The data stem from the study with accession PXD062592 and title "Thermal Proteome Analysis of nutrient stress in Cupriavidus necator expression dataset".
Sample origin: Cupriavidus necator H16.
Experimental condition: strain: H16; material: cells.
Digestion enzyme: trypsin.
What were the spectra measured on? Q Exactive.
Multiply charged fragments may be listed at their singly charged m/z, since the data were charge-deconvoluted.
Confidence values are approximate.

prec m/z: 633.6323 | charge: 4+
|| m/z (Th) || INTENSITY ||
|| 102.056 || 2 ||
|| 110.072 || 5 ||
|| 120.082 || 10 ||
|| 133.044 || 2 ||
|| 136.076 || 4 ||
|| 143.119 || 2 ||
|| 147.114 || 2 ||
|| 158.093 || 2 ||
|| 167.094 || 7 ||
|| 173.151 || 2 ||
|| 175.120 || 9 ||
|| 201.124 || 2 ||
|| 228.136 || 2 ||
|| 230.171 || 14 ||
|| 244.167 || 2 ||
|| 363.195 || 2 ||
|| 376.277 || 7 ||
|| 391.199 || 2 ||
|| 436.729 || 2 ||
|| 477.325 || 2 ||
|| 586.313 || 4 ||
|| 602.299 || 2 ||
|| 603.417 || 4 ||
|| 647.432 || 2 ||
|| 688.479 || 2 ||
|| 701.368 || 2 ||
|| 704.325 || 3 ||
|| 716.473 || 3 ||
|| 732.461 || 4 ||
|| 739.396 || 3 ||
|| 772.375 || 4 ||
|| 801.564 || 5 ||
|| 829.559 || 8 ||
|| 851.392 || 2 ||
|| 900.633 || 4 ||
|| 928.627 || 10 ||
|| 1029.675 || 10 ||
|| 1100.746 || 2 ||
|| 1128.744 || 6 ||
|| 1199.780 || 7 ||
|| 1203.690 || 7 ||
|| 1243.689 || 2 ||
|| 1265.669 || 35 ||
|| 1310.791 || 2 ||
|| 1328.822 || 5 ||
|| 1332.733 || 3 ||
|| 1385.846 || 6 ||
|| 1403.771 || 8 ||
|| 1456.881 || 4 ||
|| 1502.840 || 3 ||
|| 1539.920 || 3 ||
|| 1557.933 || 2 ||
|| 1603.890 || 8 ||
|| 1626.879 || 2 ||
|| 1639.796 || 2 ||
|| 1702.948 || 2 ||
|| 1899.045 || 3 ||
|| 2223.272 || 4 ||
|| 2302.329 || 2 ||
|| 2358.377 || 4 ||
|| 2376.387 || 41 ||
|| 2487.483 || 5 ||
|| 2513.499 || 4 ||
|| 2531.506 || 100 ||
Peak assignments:
m/z 2531.506: precursor
m/z 230.171: cleaved tag
m/z 928.627: b4
m/z 1029.675: b5
m/z 175.120: y1
m/z 1403.771: y11
m/z 1603.890: y13
m/z 829.559: b3
m/z 1199.780: b7
m/z 1203.690: y9
m/z 1385.846: b9
m/z 1128.744: b6
m/z 801.564: a3
m/z 1328.822: b8
m/z 900.633: a4
m/z 732.461: y4
m/z 1456.881: b10
m/z 603.417: y3
m/z 1502.840: y12
m/z 1332.733: y10
m/z 1539.920: b11-18
m/z 716.473: b2
m/z 1557.933: b11
m/z 688.479: a2
m/z 1702.948: y14
m/z 102.056: immonium E
m/z 158.093: y1-17
m/z 1100.746: a6
Potential peptides:
  [+229.1629]-EK[+229.1629]LVTVAEGATLEEAK[+229.1629]R (0.99)
Mods: a TMT 6/10/11-plex tag on the N-terminus, a TMT 6/10/11-plex tag on K2 and a TMT 6/10/11-plex tag on K16
Elemental formula: C103[13C]12H198N25[15N]3O34
Error: +2.4 ppm
Intensity explained: 57%
Bond coverage: 13 of 16
Taxon: Cupriavidus necator
Observed mass: 2530.500 Da
Residues whose order the peaks leave open: E1-K2, L12-E13, A15-K16